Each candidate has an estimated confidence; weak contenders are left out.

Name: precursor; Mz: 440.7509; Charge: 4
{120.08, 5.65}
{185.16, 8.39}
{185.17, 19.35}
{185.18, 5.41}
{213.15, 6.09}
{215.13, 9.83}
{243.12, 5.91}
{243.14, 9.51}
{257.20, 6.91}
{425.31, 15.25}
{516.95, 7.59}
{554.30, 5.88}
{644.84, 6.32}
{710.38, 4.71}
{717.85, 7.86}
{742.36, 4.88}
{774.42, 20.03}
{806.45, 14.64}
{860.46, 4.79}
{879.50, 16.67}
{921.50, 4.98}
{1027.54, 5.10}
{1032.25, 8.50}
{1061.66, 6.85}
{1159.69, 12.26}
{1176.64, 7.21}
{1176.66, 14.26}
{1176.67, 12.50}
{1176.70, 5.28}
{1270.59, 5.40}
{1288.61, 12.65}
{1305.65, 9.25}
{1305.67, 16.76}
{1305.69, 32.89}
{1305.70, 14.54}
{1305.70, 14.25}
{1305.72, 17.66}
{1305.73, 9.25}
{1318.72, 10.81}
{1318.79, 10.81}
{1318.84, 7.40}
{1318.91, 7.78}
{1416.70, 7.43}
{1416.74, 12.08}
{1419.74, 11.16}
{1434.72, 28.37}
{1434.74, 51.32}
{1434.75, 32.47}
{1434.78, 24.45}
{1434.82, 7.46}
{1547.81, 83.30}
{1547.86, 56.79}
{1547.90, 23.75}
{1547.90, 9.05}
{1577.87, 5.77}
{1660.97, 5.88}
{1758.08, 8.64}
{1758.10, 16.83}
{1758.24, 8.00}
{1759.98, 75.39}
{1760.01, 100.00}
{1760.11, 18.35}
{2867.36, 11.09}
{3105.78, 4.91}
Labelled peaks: 806.45 = y6+, 921.50 = y7+ +D, 1176.64 = y9+ +VR, 1305.69 = y10+ +E, 1434.74 = y11+ +E, 717.85 = y11++, 1547.81 = y12+ +L, 774.42 = y12++, 554.30 = y13+++ +I, 213.15 = b2+ +VI, 644.84 = y10-NH3++, 1416.74 = y11-H2O+, 185.17 = a2+, 1759.98 = prec+
ID: VILEEVRDFQLRDK
Estimated confidence: 99%
Modifications: none | Precursor mass error: +6.6 ppm | Explained intensity: 34% | Bonds covered: 7 of 13 | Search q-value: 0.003 | Protein: Sortilin-related receptor (SORL1, Q92673) | Residues: 292-305 | Species: Homo sapiens | Observed mass: 1758.974 Da | Order taken from the database: V6-R7, F9-K14

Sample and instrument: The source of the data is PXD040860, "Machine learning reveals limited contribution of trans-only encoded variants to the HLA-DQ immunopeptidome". Sample: Homo sapiens. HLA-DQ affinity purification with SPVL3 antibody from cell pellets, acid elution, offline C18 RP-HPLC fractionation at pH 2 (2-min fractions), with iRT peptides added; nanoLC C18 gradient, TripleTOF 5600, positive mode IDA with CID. Sample conditions: run type: fraction series; strain: IHW09063; material: HLA-homozygous B lymphoblastoid cells; medium: RPMI with 15% fetal bovine serum and sodium pyruvate; extract: HLA-DQ-bound peptides (SPVL3 antibody affinity eluate); fraction: RP-HPLC fraction 22. Protease treatment was omitted before the peptides were measured. The spectra were recorded on TripleTOF 5600.